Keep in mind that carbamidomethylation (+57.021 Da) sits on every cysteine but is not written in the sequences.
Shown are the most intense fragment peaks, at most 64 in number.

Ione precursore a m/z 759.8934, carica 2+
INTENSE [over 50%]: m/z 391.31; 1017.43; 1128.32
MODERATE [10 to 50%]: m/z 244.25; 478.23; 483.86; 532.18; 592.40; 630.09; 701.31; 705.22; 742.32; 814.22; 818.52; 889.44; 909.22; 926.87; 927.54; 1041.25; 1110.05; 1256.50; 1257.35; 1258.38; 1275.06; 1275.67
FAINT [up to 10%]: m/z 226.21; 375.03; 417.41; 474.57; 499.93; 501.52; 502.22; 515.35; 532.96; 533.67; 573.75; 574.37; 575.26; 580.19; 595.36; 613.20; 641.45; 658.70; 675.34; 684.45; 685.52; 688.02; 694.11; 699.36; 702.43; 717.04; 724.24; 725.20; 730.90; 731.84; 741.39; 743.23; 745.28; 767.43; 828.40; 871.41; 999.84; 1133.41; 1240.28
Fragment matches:
244.25	y_2+ +PK
391.31	y_3+ +F
478.23	y_4+ +S
592.40	y_5+ +N
705.22	y_6+ +L
818.52	y_7+ +L
889.44	y_8+ +A
1017.43	y_9+ +Q
502.22	b_5+
630.09	b_6+ +Q
701.31	b_7+ +A
814.22	b_8+ +L
927.54	b_9+ +L
1041.25	b_10+ +N
1128.32	b_11+ +S
1275.67	b_12+ +F
226.21	y_2-H2O+
574.37	y_5-H2O+
871.41	y_8-H2O+
613.20	b_6-NH3+
ID: DADSIQALLNSFPK
Match confidence: 0.99
Modifications: none | Monoisotopic mass: 1517.7726 Da | Bond coverage: 8 of 13 | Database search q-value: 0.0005 | Observed mass: 1517.772 Da | Residues whose order the peaks leave open: D1-I5, P13-K14

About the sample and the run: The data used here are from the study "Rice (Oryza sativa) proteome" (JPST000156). This sample is of Oryza sativa origin. The sample: material: undifferentiated cultured cells; extract: tryptic digest; fraction: SCX fraction 1. Cleaved with trypsin. These spectra were measured on LTQ Orbitrap. The fragment scans are low resolution (about ±0.5 m/z).